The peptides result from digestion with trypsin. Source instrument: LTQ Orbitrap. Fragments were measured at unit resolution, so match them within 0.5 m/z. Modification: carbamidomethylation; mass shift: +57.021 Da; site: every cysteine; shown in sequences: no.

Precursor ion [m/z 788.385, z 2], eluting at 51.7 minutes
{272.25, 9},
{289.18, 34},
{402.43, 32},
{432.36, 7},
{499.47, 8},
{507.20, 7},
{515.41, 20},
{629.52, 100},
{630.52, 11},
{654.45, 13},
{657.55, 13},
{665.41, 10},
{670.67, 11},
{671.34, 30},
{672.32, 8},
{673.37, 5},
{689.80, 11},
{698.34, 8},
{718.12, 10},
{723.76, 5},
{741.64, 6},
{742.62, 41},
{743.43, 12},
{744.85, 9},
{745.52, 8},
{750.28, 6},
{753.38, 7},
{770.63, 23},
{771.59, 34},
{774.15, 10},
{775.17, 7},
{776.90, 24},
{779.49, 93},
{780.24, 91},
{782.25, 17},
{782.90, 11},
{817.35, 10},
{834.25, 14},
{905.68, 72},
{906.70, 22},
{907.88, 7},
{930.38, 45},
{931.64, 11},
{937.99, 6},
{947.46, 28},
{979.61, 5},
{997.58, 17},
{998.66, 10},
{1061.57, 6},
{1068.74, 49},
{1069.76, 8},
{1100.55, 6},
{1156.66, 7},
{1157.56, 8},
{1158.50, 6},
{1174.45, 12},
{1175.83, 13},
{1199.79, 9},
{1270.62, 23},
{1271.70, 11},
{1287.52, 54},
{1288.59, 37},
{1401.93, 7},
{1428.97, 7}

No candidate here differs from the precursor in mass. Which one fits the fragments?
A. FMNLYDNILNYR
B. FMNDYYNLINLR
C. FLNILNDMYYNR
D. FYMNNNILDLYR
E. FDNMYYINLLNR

FDNMYYINLLNR, choice E.

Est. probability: 99%
Peak annotations:
629.52: y5
779.49: precursor-H2O²⁺
905.68: y7
1287.52: b10
1068.74: y8
742.62: y6
1288.59: b10+i
289.18: y2
402.43: y3
671.34: b5
947.46: b7
1270.62: b10-NH3
906.70: y7+i
515.41: y4
834.25: b6
654.45: b5-NH3
657.55: y10²⁺
1174.45: b9
743.43: y6+i
630.52: y5+i
1271.70: b10-NH3+i
817.35: b6-NH3
272.25: y2-NH3
1199.79: y9
1157.56: b9-NH3
672.32: b5+i
1069.76: y8+i
1156.66: b9-H2O
1428.97: y11
1401.93: b11
1158.50: b9-NH3+i
1061.57: b8